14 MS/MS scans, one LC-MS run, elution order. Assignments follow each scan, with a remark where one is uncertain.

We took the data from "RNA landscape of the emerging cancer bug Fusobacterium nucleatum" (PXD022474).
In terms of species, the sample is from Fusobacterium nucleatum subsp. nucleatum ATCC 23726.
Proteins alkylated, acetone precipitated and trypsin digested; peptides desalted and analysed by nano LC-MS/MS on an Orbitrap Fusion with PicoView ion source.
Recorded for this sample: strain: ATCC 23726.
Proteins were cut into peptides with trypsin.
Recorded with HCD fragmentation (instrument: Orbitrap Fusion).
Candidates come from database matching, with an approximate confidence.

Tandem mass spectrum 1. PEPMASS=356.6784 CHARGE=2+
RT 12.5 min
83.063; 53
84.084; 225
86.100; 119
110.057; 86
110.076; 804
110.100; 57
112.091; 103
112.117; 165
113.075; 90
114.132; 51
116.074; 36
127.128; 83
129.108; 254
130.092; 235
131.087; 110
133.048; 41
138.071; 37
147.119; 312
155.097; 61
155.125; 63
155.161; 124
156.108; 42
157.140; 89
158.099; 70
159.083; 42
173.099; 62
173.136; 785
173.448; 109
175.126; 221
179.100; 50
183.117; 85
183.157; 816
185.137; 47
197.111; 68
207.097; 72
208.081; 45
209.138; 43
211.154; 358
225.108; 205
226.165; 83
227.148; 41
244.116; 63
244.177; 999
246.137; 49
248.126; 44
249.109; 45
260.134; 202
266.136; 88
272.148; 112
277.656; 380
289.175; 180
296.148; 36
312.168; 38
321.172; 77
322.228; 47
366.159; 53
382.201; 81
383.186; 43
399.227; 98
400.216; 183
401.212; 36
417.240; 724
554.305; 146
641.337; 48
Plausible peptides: none found
Precursor neutral mass: 711.342 Da

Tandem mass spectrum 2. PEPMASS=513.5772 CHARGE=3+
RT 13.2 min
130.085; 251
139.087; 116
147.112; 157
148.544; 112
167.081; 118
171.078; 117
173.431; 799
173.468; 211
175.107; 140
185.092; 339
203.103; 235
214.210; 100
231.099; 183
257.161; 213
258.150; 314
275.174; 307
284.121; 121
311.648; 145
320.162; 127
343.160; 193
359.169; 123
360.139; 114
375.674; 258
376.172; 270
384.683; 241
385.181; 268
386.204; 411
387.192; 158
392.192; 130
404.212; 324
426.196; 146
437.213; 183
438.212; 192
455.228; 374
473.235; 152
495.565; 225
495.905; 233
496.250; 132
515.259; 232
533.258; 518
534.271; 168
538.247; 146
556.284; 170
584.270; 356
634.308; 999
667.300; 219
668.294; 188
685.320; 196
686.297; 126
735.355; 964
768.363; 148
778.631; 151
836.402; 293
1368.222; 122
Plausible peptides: {"ESKQETTTTEEQK": "99%"}
Elemental formula: C61H103N17O29; Monoisotopic mass: 1537.7108 Da; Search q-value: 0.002; Precursor neutral mass: 1537.710 Da; Residues whose order the peaks leave open: E1-Q4, E5-T6
Peak identities:
y1: 147.112
y2: 275.174
y3: 404.212
y4: 533.258
y5: 634.308
y6: 735.355
y7: 836.402
b4: 473.235
y1-NH3: 130.085
y2-H2O: 257.161
y2-NH3: 258.150
y3-H2O: 386.204
y3-NH3: 387.192
y6-H2O^2: 359.169
b4-H2O: 455.228
b5-H2O: 584.270
b6-H2O: 685.320
b6-NH3: 686.297
b6-H2O^2: 343.160
internal TT-CO: 175.107
internal TT-H2O: 185.092
internal TT: 203.103
internal ET: 231.099
internal TEE: 360.139

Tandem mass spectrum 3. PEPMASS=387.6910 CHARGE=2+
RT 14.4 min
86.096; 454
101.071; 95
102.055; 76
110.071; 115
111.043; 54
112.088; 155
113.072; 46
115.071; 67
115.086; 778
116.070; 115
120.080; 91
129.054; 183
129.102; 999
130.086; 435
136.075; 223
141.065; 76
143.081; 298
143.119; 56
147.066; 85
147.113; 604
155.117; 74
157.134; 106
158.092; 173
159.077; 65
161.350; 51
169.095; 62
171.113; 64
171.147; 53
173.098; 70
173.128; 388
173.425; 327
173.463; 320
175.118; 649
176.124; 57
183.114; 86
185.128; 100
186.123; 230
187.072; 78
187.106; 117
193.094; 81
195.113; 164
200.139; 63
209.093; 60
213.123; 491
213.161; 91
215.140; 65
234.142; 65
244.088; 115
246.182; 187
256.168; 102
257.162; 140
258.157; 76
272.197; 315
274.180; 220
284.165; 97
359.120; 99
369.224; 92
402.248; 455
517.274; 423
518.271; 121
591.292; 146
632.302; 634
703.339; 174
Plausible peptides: {"ADAQQNK": "30%"}
Precursor neutral mass: 773.367 Da
Peak identities:
y1: 147.113
y4: 517.274
y6: 703.339
b2: 187.072
y1-H2O: 129.102
y1-NH3: 130.086
a2: 159.077
imm. Q: 101.071

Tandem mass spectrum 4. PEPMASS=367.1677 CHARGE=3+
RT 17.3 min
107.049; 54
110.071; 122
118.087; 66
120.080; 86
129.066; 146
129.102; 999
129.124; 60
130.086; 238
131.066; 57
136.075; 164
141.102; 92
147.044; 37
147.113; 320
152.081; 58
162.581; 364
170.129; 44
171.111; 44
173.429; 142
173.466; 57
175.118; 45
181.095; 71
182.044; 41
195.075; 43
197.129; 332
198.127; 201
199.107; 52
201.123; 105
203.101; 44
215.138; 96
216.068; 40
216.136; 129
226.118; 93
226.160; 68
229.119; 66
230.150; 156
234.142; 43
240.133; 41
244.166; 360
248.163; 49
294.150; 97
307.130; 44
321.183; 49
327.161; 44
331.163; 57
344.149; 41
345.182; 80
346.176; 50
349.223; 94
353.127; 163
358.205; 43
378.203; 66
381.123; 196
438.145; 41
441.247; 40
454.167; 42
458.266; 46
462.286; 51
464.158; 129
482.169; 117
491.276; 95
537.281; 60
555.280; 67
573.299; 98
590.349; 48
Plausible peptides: no peptide assigned
Precursor neutral mass: 1098.481 Da

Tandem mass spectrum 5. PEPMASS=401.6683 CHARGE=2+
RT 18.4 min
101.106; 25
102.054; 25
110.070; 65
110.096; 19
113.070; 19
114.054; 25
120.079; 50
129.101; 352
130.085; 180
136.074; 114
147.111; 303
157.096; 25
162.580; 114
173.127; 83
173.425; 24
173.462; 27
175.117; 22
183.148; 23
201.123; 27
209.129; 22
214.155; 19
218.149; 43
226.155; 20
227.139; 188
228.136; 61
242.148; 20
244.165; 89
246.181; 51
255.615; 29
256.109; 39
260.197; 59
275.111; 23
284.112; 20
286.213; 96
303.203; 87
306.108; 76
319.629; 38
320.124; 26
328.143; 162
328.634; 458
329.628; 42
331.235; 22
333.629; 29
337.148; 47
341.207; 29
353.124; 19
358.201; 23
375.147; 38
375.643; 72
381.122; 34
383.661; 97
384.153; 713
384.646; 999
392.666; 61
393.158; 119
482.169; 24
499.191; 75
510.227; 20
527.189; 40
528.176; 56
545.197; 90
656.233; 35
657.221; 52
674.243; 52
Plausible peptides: no peptide assigned
Precursor neutral mass: 801.322 Da

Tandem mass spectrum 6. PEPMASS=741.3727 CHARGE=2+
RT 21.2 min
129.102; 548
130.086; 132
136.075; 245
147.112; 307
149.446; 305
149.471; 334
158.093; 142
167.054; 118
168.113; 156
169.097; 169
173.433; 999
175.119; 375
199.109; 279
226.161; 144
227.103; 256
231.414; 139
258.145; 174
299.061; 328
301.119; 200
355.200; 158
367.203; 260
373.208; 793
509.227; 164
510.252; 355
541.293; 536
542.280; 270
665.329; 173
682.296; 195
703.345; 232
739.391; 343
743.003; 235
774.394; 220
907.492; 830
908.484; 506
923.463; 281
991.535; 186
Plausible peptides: not identified
Precursor neutral mass: 1480.731 Da

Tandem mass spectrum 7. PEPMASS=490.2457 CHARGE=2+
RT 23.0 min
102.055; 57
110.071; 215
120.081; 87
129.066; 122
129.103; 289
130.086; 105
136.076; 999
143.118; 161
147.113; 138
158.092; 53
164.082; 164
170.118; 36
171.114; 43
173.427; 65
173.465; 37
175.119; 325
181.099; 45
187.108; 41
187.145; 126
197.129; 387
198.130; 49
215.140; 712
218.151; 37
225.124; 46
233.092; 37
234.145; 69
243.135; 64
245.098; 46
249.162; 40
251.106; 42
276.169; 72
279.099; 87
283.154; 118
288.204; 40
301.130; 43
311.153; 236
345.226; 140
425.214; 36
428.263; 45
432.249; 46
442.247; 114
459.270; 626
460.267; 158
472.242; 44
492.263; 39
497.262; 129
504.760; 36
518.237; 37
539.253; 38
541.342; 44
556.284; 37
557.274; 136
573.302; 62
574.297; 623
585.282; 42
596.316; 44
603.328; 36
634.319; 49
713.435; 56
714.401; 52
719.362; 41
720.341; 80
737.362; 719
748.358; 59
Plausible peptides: {"EIYDNGLR": "98%"}
Elemental formula: C42H66N12O15; Monoisotopic mass: 978.4771 Da; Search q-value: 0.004; Precursor neutral mass: 978.477 Da; Residues whose order the peaks leave open: E1-I2
Peak identities:
y1: 175.119
y2: 288.204
y3: 345.226
y4: 459.270
y5: 574.297
y6: 737.362
b2: 243.135
y1-NH3: 158.092
y4-NH3: 442.247
y5-H2O: 556.284
y5-NH3: 557.274
y6-NH3: 720.341
b2-H2O: 225.124
a1: 102.055
a2: 215.140
internal GL-CO: 143.118
internal GL: 171.114
internal YD-CO: 251.106
internal YD: 279.099
imm. Y: 136.076

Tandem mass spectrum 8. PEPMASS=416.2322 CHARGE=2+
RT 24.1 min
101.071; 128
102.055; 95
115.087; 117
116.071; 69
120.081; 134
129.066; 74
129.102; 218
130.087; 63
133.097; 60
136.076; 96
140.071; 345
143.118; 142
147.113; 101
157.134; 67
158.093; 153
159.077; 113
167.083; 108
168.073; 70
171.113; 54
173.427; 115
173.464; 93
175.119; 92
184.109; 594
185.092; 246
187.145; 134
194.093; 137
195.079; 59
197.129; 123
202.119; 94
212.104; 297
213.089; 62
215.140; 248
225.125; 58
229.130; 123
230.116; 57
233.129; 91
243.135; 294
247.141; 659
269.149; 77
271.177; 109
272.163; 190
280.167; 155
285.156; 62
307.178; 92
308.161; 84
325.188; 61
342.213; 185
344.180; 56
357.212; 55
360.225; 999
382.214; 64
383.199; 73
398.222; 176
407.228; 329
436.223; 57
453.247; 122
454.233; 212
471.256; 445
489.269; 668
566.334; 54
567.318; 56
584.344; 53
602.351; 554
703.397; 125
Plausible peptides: {"QTAAELAK": "45%"}
Precursor neutral mass: 830.450 Da
Peak identities:
y1: 147.113
y6: 602.351
y7: 703.397
b2: 230.116
y1-H2O: 129.102
y1-NH3: 130.087
y6-H2O: 584.344
b2-H2O: 212.104
b2-NH3: 213.089
a1: 101.071
a2: 202.119
prec-H2O^2: 407.228
imm. E: 102.055

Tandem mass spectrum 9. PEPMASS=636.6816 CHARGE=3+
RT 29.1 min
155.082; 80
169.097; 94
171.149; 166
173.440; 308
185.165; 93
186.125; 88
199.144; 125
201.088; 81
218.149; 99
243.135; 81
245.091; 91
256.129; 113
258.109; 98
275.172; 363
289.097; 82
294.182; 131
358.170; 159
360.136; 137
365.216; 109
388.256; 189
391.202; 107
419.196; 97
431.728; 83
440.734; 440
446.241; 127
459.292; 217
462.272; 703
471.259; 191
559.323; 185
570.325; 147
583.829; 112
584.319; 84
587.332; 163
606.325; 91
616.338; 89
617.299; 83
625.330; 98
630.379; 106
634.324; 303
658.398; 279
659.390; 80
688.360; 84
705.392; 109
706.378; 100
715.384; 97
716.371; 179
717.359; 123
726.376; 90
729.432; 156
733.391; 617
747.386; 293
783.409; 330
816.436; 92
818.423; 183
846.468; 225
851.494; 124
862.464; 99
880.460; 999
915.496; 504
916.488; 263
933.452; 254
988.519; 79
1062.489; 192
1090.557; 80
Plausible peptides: {"M(+15.99)KAVIVAEGIPGTYPAFK": "95%"}
Elemental formula: C89H142N20O24S; Monoisotopic mass: 1907.0227 Da; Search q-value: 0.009; Precursor neutral mass: 1907.023 Da; Residues whose order the peaks leave open: M1-V4, E8-G9, F17-K18
Peak identities:
y2: 294.182
y3: 365.216
y4: 462.272
y5: 625.330
y6: 726.376
y7: 783.409
y8: 880.460
y8^2: 440.734
b4: 446.241
b5: 559.323
b6: 658.398
b7: 729.432
b9: 915.496
y8-H2O^2: 431.728
y12-NH3^2: 617.299
b9-CH4SO: 851.494
b14-NH3^2: 715.384
internal PGT: 256.129
internal AEG: 258.109
Another precursor seems to contribute: KNNLYVIEDAC(+57.02)QAIGAK, 3+, precursor 636.33. Ions: y2 218.149, y3 275.172, y4 388.256, y5 459.292, y7 747.386, y8 818.423, y10 1062.489

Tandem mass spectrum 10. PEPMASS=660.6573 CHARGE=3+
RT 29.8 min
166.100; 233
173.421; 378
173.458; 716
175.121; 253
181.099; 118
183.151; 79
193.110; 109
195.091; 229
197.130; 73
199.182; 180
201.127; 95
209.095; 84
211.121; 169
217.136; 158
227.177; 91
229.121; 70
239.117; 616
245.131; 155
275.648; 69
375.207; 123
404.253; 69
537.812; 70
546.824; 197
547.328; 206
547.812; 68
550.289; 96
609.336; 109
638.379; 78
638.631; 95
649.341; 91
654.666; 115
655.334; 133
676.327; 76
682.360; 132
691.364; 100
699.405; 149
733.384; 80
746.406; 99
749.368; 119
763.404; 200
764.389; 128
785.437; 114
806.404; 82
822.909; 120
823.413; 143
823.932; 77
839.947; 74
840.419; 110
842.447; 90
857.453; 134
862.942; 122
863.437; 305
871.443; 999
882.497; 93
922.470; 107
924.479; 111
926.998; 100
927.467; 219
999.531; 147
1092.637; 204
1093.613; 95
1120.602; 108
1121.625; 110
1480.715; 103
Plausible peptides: unassigned
Precursor neutral mass: 1978.950 Da

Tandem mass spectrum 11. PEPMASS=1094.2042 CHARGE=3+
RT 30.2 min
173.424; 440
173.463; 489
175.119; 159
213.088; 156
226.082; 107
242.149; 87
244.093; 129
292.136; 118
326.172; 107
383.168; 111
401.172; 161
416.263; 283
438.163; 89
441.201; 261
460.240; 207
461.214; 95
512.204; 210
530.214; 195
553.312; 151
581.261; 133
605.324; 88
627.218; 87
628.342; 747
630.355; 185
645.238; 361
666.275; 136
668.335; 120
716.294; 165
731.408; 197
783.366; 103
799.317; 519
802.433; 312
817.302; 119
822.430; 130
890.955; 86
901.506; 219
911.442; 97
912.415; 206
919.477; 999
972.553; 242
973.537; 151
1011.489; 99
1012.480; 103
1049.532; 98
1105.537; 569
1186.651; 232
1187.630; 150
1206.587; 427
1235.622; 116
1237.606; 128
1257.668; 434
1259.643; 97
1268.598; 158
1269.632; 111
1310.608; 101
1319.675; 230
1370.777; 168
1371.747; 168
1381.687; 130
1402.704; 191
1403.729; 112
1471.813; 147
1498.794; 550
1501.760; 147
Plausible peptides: unidentified
Precursor neutral mass: 3279.591 Da

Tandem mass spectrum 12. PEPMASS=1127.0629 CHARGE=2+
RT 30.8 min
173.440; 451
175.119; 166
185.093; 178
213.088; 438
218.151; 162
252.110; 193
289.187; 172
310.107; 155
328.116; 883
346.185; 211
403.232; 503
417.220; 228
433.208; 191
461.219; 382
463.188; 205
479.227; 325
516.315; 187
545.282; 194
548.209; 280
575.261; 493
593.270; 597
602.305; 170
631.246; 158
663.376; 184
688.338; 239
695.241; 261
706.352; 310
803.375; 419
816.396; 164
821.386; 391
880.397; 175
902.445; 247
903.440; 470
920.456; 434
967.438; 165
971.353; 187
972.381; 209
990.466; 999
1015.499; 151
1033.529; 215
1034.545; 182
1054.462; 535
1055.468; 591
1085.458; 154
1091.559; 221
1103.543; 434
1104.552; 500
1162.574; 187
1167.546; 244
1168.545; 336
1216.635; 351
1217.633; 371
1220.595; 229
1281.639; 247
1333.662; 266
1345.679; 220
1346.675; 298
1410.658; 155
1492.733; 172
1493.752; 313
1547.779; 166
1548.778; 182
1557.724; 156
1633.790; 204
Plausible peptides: none found
Precursor neutral mass: 2252.111 Da

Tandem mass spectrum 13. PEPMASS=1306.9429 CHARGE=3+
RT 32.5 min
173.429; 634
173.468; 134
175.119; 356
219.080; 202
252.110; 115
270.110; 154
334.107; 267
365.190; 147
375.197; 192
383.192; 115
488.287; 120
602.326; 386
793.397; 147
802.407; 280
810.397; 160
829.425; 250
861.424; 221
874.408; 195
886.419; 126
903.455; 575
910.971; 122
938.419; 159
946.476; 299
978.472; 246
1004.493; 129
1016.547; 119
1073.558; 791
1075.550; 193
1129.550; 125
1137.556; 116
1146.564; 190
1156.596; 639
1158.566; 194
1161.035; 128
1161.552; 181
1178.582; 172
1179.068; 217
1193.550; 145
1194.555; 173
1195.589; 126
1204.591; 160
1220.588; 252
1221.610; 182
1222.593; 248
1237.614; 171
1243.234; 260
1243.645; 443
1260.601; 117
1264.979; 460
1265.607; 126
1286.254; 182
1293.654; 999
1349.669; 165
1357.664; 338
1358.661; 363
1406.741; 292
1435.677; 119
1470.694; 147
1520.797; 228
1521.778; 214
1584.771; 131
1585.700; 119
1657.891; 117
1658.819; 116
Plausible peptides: unassigned
Precursor neutral mass: 3917.807 Da

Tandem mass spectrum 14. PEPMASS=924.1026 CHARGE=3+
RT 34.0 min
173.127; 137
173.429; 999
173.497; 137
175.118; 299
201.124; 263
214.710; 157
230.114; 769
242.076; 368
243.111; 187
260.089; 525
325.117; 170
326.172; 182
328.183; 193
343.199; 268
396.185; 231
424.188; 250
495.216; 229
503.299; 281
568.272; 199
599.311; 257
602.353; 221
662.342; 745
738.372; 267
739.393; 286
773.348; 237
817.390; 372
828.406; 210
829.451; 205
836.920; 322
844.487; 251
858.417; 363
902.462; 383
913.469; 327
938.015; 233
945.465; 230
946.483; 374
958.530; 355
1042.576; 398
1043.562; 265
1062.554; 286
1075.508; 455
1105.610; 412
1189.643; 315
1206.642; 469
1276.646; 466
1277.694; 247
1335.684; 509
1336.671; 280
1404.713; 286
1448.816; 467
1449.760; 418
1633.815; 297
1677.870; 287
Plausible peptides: unassigned
Precursor neutral mass: 2769.286 Da